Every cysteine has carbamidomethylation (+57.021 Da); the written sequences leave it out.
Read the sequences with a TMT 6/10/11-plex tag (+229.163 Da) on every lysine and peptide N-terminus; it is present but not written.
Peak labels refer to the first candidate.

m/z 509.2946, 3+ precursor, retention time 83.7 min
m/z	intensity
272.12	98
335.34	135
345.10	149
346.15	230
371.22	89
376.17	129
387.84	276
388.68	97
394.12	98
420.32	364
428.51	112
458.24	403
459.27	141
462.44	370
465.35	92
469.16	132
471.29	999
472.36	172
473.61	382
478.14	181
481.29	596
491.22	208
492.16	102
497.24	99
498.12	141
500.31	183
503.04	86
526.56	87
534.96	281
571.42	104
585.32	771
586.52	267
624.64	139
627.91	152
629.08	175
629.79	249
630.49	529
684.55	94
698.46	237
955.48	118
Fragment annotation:
272.12  y(2) +PR
458.24  y(3) +W
571.42  y(4) +L
394.12  y(6)^2 +SE
471.29  y(8)^2 +PG
585.32  b(3) +ELI
955.48  b(7)
478.14  b(7)^2
534.96  b(8)^2 +L
627.91  b(9)^2 +W
462.44  y(8)-18^2
459.27  y(3) iso1
Shortlist:
1. ELIPGSELWPR - 0.99
Formula: C68[13C]4H113N16[15N]O19
Precursor error: +7.6 ppm
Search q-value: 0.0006
Organism: Escherichia coli
Order taken from the database: E1-I3, P4-G5, S6-E7, P10-R11

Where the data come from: Sample source (organism): Escherichia coli. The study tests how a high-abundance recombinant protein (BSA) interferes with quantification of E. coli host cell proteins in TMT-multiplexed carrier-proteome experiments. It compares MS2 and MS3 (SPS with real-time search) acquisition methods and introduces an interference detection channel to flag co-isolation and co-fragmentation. Experimental condition: strain: DH5-alpha; material: cell lysate digest; medium: LB broth. The proteins underwent trypsin digestion. The instrument in this experiment was Orbitrap Fusion; ions were fragmented by CID. MS2 resolution: low (0.5 m/z tolerance).